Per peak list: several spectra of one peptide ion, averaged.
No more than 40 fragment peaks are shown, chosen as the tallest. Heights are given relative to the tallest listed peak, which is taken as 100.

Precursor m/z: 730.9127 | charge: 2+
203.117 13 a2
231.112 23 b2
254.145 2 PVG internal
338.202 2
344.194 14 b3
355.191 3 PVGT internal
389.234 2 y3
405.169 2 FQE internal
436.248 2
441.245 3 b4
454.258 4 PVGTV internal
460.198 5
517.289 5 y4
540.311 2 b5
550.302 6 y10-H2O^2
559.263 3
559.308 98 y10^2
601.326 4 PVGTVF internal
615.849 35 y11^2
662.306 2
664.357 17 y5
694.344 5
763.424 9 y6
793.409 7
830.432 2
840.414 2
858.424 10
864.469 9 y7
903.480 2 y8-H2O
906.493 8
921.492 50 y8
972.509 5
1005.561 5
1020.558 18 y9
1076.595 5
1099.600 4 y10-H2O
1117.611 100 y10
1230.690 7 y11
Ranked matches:
* MVIPVGTVFQELK, secure
Share of listed intensity explained: 87%
Bonds covered: 9 of 12
Order not shown by the fragments: M1-V2, E11-K13

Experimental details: Origin (species): Zea mays. Peptide fragmentation: CID.